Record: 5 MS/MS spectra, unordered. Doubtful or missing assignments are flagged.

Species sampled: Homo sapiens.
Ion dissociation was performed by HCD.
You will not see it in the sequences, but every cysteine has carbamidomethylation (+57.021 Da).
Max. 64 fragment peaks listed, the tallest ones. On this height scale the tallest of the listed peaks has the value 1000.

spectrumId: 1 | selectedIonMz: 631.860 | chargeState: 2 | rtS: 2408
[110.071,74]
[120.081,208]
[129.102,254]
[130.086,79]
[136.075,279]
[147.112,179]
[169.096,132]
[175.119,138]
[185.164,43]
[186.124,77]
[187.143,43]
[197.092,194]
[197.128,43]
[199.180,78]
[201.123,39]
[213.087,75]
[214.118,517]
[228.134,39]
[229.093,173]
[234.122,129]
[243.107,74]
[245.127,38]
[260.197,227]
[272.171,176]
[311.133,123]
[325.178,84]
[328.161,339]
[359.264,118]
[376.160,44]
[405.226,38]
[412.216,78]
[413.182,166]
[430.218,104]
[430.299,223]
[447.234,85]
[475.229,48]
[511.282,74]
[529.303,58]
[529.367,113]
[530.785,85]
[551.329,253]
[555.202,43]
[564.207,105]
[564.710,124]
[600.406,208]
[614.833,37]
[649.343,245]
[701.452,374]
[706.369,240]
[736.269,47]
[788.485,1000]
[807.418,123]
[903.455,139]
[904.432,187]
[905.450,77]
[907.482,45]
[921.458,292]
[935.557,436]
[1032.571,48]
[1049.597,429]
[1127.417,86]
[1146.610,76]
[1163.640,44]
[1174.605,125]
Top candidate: VNNFSTAVAVLK (confidence 0.99)
Mods: none
Protein: Rho guanine nucleotide exchange factor 10 (ARHGEF10, O15013)
Order taken from the database: none
Annotated peaks:
- 120.081: imm(F)
- 129.102: y1-H2O
- 130.086: y1-NH3
- 147.112: y1
- 186.124: a2
- 197.092: b2-NH3
- 214.118: b2
- 229.093: int(NN)
- 260.197: y2
- 311.133: b3-NH3
- 328.161: b3
- 359.264: y3
- 376.160: int(NNF)
- 430.299: y4
- 447.234: a4
- 475.229: b4
- 529.367: y5
- 600.406: y6
- 701.452: y7
- 788.485: y8
- 935.557: y9
- 1032.571: y10-NH3
- 1049.597: y10
- 1146.610: y11-NH3
- 1163.640: y11

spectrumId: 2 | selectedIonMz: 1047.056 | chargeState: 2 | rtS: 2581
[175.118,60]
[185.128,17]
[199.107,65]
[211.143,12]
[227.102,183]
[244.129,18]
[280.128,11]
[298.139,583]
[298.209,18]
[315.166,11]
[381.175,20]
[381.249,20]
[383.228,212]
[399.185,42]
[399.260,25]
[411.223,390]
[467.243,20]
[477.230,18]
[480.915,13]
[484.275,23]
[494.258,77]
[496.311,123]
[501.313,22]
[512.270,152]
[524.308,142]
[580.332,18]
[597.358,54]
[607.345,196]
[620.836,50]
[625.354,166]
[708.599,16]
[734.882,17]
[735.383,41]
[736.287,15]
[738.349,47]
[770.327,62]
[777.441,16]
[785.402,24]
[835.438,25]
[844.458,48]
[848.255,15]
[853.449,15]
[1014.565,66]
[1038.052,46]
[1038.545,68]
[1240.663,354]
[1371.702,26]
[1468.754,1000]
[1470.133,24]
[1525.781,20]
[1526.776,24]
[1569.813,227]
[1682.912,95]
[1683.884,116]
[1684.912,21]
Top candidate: PEAILTPMPEGLSQQQVVR (confidence 0.99)
Mods: none
Protein: Rho guanine nucleotide exchange factor 10 (ARHGEF10, O15013)
Order taken from the database: P1-E2, P9-E10, G11-L12, S13-Q15, Q16-V18
Annotated peaks:
- 175.118: y1
- 185.128: int(AI)
- 199.107: a2
- 227.102: b2
- 280.128: b3-H2O
- 298.139: b3
- 298.209: int(AIL)
- 383.228: a4
- 399.260: int(AILT)
- 411.223: b4
- 496.311: a5
- 501.313: y4
- 524.308: b5
- 597.358: a6
- 607.345: b6-H2O
- 620.836: y11²⁺
- 625.354: b6
- 734.882: y13²⁺
- 785.402: y14²⁺
- 835.438: b8-H2O
- 844.458: y7
- 853.449: b8
- 1014.565: y9
- 1038.052: p-H2O²⁺
- 1038.545: p-NH3²⁺
- 1240.663: y11
- 1371.702: y12
- 1468.754: y13
- 1569.813: y14

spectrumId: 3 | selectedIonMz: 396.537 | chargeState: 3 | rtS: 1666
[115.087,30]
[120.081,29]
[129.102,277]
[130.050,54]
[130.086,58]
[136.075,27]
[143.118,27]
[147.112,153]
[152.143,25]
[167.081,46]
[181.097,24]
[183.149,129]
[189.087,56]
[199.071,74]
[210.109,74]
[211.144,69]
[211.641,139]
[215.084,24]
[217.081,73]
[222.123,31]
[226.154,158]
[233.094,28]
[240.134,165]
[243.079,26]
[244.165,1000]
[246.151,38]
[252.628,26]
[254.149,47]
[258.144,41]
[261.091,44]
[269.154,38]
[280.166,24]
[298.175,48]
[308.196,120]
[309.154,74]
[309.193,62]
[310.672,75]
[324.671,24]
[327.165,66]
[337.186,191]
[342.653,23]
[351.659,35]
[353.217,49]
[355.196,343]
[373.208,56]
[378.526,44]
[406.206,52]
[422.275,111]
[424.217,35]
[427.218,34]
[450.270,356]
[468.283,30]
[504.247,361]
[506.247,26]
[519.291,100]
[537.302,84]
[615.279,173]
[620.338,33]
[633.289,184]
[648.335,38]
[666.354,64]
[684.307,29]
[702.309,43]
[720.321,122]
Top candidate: EKPLSEMEPK (confidence 0.99)
Mods: none
Protein: Rho guanine nucleotide exchange factor 10 (ARHGEF10, O15013)
Order taken from the database: E1-K2
Annotated peaks:
- 129.102: y1-H2O
- 130.086: y1-NH3
- 147.112: y1
- 183.149: int(PL-CO)
- 189.087: int(SE-CO)
- 199.071: int(SE-H2O)
- 211.144: int(PL)
- 217.081: int(SE)
- 226.154: y2-H2O
- 233.094: int(EM-CO)
- 240.134: b2-H2O
- 243.079: int(EM-H2O)
- 244.165: y2
- 252.628: y4²⁺
- 258.144: b2
- 261.091: int(EM)
- 269.154: b5-H2O²⁺
- 280.166: int(PLS-H2O)
- 298.175: int(PLS)
- 337.186: b3-H2O
- 351.659: y6-H2O²⁺
- 355.196: b3
- 373.208: y3
- 427.218: int(PLSE)
- 450.270: b4-H2O
- 468.283: b4
- 504.247: y4
- 537.302: b5-H2O
- 615.279: y5-H2O
- 633.289: y5
- 702.309: y6-H2O
- 720.321: y6

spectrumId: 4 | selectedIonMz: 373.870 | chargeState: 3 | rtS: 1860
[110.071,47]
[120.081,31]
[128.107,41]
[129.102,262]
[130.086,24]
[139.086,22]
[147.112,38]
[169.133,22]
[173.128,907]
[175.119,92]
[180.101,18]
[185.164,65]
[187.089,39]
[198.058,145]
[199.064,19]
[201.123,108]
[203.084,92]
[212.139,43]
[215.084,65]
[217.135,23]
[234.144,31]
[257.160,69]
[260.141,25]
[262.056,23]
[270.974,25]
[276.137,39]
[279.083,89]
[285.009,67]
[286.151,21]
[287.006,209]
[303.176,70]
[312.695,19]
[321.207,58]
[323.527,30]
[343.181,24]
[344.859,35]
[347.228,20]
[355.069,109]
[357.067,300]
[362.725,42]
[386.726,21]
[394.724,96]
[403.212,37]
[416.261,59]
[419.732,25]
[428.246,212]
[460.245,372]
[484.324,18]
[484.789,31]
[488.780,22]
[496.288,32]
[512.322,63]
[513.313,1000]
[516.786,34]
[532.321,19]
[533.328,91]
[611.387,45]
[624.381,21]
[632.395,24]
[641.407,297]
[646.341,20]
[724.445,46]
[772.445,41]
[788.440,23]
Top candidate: SLMM[+15.9949]KPIQR (confidence 0.60) or SLM[+15.9949]MKPIQR (confidence 0.35)
Same sequence; the site is what is uncertain.
Protein: Rho guanine nucleotide exchange factor 10 (ARHGEF10, O15013)
Annotated peaks under the best match:
- 173.128: a2
- 175.119: y1
- 201.123: b2
- 257.160: y4²⁺
- 276.137: int(M[+15.9949]K)
- 279.083: int(MM[+15.9949])
- 286.151: y2-NH3
- 303.176: y2
- 312.695: y5-NH3²⁺
- 321.207: y5²⁺
- 344.859: y8³⁺
- 362.725: y6-CH4SO²⁺
- 394.724: y6²⁺
- 416.261: y3
- 428.246: y7-CH4SO²⁺
- 460.245: y7²⁺
- 484.789: y8-CH4SO²⁺
- 496.288: y4-NH3
- 513.313: y4
- 516.786: y8²⁺
- 624.381: y5-NH3
- 641.407: y5
- 724.445: y6-CH4SO
- 788.440: y6

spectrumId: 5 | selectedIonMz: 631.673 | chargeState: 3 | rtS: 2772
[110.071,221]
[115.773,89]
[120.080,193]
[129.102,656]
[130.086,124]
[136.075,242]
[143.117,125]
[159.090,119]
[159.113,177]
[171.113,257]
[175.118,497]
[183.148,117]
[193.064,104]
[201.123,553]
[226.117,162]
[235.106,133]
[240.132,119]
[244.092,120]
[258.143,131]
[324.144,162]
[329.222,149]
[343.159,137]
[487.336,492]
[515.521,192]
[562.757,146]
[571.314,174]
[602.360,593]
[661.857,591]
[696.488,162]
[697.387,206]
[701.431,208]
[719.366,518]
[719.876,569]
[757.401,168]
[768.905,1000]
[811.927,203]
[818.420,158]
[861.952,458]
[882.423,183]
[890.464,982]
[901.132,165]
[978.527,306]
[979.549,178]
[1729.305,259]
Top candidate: LGSVVDSEKNYVDALKR (confidence 0.99)
Mods: none
Protein: Rho guanine nucleotide exchange factor 10 (ARHGEF10, O15013)
Order taken from the database: S7-K9, N10-Y11, A14-K16
Annotated peaks:
- 136.075: imm(Y)
- 143.117: a2
- 171.113: b2
- 175.118: y1
- 240.132: b3-H2O
- 258.143: b3
- 487.336: y4
- 571.314: b6
- 602.360: y5
- 661.857: y11²⁺
- 701.431: y6
- 719.366: y12²⁺
- 768.905: y13²⁺
- 861.952: y15²⁺
- 890.464: y16²⁺
- 978.527: y8